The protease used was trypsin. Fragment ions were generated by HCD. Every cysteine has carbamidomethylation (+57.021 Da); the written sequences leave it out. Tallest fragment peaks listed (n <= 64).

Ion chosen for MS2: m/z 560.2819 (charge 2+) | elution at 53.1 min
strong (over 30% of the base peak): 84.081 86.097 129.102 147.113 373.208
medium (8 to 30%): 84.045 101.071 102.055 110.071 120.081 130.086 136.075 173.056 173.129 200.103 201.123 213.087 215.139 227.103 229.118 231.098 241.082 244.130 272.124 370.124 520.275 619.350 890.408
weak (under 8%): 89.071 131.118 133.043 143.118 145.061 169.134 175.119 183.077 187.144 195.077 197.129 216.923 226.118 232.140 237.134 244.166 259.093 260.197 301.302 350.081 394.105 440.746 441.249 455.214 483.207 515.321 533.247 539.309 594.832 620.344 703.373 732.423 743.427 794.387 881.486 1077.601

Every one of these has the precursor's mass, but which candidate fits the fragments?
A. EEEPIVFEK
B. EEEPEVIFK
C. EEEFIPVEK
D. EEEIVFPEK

EEEIVFPEK, listed as D. b and y ions matched to peaks: 3 for A, 3 for B, 3 for C and 6 for D.

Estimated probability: 99%
Labelled peaks: y1+ at 147.113 | y3+ at 373.208 | y4+ at 520.275 | y5+ at 619.350 | y6+ at 732.423 | b2+ at 259.093 | y1-H2O+ at 129.102 | y1-NH3+ at 130.086 | b2-H2O+ at 241.082 | b3-H2O+ at 370.124 | b4-H2O+ at 483.207 | a1+ at 102.055 | a2+ at 231.098 | int PE at 227.103 | immonium E-H2O at 84.045 | immonium K-NH3 at 84.081 | immonium L/I at 86.097 | immonium F at 120.081